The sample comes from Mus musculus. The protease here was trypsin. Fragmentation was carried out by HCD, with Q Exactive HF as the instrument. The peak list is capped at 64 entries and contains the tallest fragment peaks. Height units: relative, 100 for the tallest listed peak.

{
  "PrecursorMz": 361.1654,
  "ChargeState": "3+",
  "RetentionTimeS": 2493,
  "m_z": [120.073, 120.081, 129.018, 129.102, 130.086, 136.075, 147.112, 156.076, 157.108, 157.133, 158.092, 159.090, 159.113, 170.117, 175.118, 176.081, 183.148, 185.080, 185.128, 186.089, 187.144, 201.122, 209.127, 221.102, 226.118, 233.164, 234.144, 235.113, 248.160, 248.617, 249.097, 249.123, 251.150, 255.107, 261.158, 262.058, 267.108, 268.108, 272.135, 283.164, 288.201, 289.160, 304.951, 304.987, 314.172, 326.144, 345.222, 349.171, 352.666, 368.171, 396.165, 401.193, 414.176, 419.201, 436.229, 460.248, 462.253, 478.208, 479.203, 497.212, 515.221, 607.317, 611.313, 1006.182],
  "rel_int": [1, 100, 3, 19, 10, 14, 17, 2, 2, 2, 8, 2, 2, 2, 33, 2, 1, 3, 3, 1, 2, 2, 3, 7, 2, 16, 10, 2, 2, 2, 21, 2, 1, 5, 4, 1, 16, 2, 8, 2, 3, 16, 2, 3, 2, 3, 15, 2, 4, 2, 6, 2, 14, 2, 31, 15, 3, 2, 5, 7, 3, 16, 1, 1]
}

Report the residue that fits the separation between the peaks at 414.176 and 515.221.
The distance between the peaks is 101.045, which fits the residue mass of threonine (T), 101.048.

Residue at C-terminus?
It is arginine (R).

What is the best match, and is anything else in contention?
EHFTMFNR
Assignment confidence: almost certain
Competing matches: none close

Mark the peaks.
ion	m/z
immonium F	120.081
y1-H2O	157.108
y1-NH3	158.092
y1	175.118
b2-H2O	249.097
FT internal	249.123
b2	267.108
y2-NH3	272.135
y2	289.160
y5-NH3²⁺	326.144
b3-H2O	396.165
b3	414.176
y3-NH3	419.201
y3	436.229
b4-H2O	497.212
b4	515.221

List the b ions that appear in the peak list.
b2, b3 and b4.